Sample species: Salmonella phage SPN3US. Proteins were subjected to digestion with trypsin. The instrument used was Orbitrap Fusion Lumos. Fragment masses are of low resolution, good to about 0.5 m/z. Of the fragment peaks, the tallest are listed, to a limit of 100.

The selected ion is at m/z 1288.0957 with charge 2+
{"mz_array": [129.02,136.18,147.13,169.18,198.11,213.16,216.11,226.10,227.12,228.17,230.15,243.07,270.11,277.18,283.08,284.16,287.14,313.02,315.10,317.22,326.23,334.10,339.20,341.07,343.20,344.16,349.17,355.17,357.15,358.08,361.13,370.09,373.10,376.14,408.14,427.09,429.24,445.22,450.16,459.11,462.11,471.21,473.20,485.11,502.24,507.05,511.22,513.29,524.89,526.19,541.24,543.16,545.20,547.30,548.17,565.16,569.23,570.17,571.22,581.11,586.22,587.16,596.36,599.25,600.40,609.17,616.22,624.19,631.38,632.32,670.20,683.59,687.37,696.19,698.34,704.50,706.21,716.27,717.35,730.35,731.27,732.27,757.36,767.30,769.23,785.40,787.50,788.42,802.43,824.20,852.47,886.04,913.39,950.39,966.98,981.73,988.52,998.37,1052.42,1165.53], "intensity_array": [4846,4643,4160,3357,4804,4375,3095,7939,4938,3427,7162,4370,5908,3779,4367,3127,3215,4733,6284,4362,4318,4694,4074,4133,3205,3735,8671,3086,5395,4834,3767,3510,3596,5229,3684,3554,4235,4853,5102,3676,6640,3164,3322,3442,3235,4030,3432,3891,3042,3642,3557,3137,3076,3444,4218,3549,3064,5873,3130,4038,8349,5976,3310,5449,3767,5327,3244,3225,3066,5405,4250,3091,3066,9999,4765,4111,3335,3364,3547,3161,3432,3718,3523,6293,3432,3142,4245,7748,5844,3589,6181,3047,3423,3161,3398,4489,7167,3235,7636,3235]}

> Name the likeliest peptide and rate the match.
1) NTQTGNWQAYDMIAEGVSM(ox)ITTK 99%

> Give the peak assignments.
ion	m/z
y6	696.19
y3	349.17
y10	1052.42
y4	462.11
y8	852.47
b7	802.43
y5	609.17
b4	445.22
Imm-Y	136.18
y1	147.13
b3	344.16
b6	616.22
b5	502.24
y11	1165.53
b2	216.11

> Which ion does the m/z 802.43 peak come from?
Identity of m/z 802.43: b7 - the first 7 residues (NTQTGNW), charge 1+.

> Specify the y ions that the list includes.
y1, y3, y4, y5, y6, y8, y10 and y11.